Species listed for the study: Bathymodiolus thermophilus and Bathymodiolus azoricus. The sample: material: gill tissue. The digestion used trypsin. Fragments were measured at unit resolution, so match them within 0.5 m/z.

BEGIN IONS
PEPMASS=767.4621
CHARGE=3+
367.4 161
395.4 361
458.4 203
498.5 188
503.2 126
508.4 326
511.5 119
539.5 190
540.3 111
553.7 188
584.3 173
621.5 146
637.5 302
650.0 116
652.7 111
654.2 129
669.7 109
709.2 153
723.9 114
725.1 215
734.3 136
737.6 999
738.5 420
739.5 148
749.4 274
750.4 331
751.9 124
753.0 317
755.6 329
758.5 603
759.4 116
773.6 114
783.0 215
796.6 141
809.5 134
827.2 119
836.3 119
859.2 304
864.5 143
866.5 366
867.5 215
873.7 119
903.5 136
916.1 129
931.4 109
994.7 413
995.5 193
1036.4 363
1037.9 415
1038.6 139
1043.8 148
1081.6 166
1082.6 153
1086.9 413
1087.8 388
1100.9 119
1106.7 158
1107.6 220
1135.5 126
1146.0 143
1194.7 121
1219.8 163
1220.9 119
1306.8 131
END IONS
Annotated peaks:
ion	m/z
y7	737.6
y8	866.5
y10	1081.6
y11	1194.7
y14++	753.0
y15++	809.5
y16++	859.2
y20++	1038.6
y21++	1086.9
y21+++	725.1
b6	584.3
b8	796.6
b11	1106.7
b12	1219.8
b13	1306.8
b13++	654.2
b15-H2O++	773.6
y9 or y19++	994.7
y7 iso1	738.5
y8 iso1	867.5
b12 iso1	1220.9
Potential peptides:
1. KPSSAIVLPNVISKEPLGPVVR (prob. 99%)
Mods: none; Molecular formula: C105H182N28O29; Calculated monoisotopic mass: 2299.3628 Da; Explained intensity: 39%; Bonds covered: 10 of 21; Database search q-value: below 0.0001